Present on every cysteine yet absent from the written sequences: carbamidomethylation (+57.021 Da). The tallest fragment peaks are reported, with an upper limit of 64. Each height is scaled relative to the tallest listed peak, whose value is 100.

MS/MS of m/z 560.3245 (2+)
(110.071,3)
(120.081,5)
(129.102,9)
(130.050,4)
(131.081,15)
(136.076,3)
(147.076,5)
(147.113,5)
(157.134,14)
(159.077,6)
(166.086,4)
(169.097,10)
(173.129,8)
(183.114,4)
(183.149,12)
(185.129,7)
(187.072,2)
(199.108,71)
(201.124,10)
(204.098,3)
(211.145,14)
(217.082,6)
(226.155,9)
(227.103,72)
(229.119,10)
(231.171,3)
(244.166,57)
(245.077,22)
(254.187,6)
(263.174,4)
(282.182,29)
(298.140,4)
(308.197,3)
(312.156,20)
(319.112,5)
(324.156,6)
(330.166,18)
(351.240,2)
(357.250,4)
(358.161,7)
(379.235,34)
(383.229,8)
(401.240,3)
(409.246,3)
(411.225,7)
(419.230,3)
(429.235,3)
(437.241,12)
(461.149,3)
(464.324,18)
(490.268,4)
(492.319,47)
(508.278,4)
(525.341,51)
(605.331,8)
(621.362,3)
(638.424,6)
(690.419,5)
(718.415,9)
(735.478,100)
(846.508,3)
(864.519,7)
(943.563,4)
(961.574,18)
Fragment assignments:
147.113 → y1
244.166 → y2
357.250 → y3
525.341 → y5
263.174 → y5 2+
638.424 → y6
735.478 → y7
864.519 → y8
961.574 → y9
159.077 → b2
129.102 → y1-H2O
226.155 → y2-H2O
846.508 → y8-H2O
943.563 → y9-H2O
131.081 → a2
282.182 → internal-LPA
298.140 → internal-APE
308.197 → internal-PLP
324.156 → internal-PEP
379.235 → internal-PLPA
437.241 → internal-PEPL
492.319 → internal-PLPAI
605.331 → internal-PEPLPA
Top candidate: SAPEPLPAIPK
Estimated probability: 0.99
Alternative assignments: none found
Modified residues: none
Molecular formula: C52H86N12O15
Monoisotopic mass: 1118.6336 Da
Mass error: +0.8 ppm
Backbone bonds with an ion: 8 of 10
Protein: ATP synthase F(0) complex subunit B2, mitochondrial (asb-2, Q19126)
Residues: 72-82
Cleavage: one end was not made by the enzyme

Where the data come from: In terms of species, the sample is from Caenorhabditis elegans. Recorded for this sample: strain: syp-4::ha(ie29); gfp::cosa-1(meIs8); genotype: HA-tagged SYP-4, GFP-tagged COSA-1; material: meiotic nuclei from germline; time: young adult (48 hours after L1); medium: peptone-enriched nematode growth medium with E. coli OP50; treatment: bait: anti-HA antibody (SYP-4::HA); extract: anti-HA immunoprecipitation, in-gel digestion. Enzyme: chymotrypsin.